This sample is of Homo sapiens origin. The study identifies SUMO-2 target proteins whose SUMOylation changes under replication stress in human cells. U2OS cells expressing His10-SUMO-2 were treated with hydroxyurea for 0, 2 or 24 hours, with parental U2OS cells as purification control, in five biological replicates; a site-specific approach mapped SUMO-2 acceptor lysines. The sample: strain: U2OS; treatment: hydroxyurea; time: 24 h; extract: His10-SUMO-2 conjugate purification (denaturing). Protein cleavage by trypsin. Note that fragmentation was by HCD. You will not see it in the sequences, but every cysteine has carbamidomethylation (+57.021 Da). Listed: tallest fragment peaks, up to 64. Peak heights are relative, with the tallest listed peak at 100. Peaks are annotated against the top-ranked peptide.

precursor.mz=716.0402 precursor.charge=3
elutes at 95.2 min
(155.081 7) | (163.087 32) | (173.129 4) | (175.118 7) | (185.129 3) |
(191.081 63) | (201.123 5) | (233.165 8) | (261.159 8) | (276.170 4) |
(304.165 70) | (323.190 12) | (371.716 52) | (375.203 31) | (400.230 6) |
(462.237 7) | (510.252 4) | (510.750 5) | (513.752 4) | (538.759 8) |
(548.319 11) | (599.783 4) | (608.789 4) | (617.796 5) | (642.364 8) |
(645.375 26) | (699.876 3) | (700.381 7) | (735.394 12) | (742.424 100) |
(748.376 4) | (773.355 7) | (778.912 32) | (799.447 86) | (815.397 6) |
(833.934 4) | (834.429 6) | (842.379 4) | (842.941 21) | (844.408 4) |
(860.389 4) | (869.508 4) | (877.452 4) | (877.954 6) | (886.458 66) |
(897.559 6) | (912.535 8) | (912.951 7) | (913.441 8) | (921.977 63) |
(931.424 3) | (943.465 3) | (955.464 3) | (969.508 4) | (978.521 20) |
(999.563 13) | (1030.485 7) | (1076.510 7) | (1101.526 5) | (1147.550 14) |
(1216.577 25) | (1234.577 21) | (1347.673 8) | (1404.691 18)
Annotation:
175.118 → y1 +R
548.319 → y4 +PYL
645.375 → y5 +P
323.190 → y5^2+
742.424 → y6 +P
371.716 → y6^2+
799.447 → y7 +G
400.230 → y7^2+
912.535 → y8 +L
999.563 → y9 +S
642.364 → y12^2+ +RGA
699.876 → y13^2+ +D
735.394 → y14^2+ +A
778.912 → y15^2+ +S
842.941 → y16^2+ +Q
886.458 → y17^2+ +S
921.977 → y18^2+ +A
978.521 → y19^2+ +L
191.081 → b1 +(carb)-F
304.165 → b2 +L
375.203 → b3 +A
462.237 → b4 +S
510.252 → b9^2+
1076.510 → b10 +G
538.759 → b10^2+
1147.550 → b11 +A
1234.577 → b12 +S
617.796 → b12^2+
1347.673 → b13 +L
1404.691 → b14 +G
833.934 → y16-18^2+
834.429 → y16-17^2+
877.452 → y17-18^2+
877.954 → y17-17^2+
969.508 → y19-18^2+
1216.577 → b12-18
608.789 → b12-18^2+
163.087 → a1
276.170 → a2
155.081 → internal GP
173.129 → internal SL-28
185.129 → internal LA
201.123 → internal SL
510.750 → b9^2+ isotope
Sequences that fit:
  (carb)-FLASQSADRGASLGPPPYLR	secure
Mods: carbamylation on the N-terminus
Monoisotopic mass: 2145.0967 Da
Intensity explained: 90%
Bond coverage: 17 of 19
Taxon: Homo sapiens